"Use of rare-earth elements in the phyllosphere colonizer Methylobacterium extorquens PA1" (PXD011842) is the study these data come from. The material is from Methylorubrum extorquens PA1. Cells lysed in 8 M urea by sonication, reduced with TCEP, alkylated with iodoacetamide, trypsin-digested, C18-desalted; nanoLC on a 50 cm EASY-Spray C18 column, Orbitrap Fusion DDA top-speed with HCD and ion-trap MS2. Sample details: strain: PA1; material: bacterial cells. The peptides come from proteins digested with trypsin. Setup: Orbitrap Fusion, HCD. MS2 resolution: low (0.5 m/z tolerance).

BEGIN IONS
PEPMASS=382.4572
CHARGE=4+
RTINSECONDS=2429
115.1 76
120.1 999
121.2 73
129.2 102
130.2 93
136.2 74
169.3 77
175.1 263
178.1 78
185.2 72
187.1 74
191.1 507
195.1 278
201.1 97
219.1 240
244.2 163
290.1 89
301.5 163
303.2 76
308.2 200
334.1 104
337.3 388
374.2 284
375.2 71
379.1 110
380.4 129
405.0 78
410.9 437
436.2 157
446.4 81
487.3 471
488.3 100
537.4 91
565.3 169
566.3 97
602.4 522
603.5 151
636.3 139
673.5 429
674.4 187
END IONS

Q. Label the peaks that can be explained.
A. 175.1 (y1) | 303.2 (y2) | 374.2 (y3) | 487.3 (y4) | 244.2 (y4(2+)) | 602.4 (y5) | 673.5 (y6) | 337.3 (y6(2+)) | 410.9 (y7(2+)) | 446.4 (y8(2+)) | 195.1 (b2) | 308.2 (b3) | 379.1 (b4) | 436.2 (b5) | 565.3 (b6) | 636.3 (b7) | 178.1 (b2-NH3) | 290.1 (b3-H2O) | 537.4 (y10-H2O(2+) or a6) | 120.1 (Imm-F) | 375.2 (y3 iso1) | 488.3 (y4 iso1) | 603.5 (y5 iso1) | 674.4 (y6 iso1)

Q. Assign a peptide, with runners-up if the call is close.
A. {"GHLAGEAAFADLAKR": "99%"}